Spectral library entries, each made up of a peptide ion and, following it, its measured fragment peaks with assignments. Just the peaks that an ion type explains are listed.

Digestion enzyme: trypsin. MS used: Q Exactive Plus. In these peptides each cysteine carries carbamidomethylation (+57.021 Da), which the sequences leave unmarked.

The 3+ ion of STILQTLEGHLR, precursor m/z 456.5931
101.071	18	imm. Q
110.071	4	imm. H
161.091	52	a2
171.076	13	b2-H2O
175.118	21	y1
187.143	40	int. TI-CO
189.086	47	b2
197.128	4	int. TI-H2O
199.180	37	int. IL-CO
212.103	7	int. QT-H2O
215.138	11	int. TI
227.175	11	int. IL
230.113	3	int. QT
241.645	7	y4^2
242.149	39	int. LQ
284.160	40	b3-H2O
288.202	20	y2
297.161	4	y5-H2O^2
302.170	9	b3
306.167	9	y5^2
325.185	10	int. LQT-H2O
343.196	10	int. LQT
362.709	7	y6^2
404.226	3	y7-H2O^2
413.230	10	y7^2
425.259	11	y3
468.256	57	y8-H2O^2
468.750	66	y8-NH3^2
477.261	14	y8^2
482.282	59	y4
524.799	15	y9-H2O^2
533.803	33	y9^2
593.312	7	y5-H2O
611.324	76	y5
724.406	43	y6
807.441	3	y7-H2O
825.454	100	y7
936.480	12	y8-NH3
953.511	30	y8
1066.599	3	y9
Conf.: near certain, 99%